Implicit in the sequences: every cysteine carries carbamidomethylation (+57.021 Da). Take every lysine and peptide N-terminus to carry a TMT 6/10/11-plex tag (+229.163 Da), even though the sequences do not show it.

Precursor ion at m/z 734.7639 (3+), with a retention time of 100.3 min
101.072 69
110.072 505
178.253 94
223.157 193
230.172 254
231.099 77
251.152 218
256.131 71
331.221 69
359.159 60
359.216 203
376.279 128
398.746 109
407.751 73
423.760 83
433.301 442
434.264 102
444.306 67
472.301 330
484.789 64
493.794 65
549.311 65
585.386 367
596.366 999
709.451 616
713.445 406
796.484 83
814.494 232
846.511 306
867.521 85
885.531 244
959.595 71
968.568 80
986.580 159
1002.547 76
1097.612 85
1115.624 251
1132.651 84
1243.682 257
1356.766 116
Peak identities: y3 596.37, y4 709.45, immonium H 110.07, y2 433.30, b4 713.45, b3 585.39, b2 472.30, y5 846.51, b9 1243.68, intact tag 230.17, b8 1115.62, b6 885.53, b5 814.49, internal LH 251.15, b1 359.22, internal LH-CO 223.16, b7 986.58, y1 376.28, b10 1356.77, b8-H2O 1097.61, b6-H2O 867.52, b5-H2O 796.48, y5++ 423.76, b7-H2O 968.57, internal TE 231.10, y6 959.60, immonium Q 101.07, a1 331.22, a2 444.31, internal TEQ 359.16
Assignment: EIIQTATEQLHLYGK
How sure: very strong
Alternatives: none
Mods: only the fixed ones
Theoretical neutral mass: 2201.2462 Da
Precursor error: +10.8 ppm
Share of listed intensity explained: 90%
Backbone bonds with an ion: 14 of 14
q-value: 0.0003
Precursor neutral mass: 2201.270 Da
Order not fixed by the main ion series: none

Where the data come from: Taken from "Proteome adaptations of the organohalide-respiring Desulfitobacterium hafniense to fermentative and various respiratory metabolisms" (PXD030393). The sample derives from Desulfitobacterium hafniense DCB-2. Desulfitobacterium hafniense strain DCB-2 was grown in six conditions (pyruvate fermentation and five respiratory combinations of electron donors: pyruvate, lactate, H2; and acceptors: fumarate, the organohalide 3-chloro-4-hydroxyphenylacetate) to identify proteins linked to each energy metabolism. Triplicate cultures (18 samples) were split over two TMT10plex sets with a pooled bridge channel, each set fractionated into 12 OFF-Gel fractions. The sample: strain: DCB-2; material: cells; extract: OFF-Gel peptide fraction; fraction: 05. Digestion enzyme: trypsin. Fragmentation by HCD; spectra measured on Orbitrap Fusion Lumos.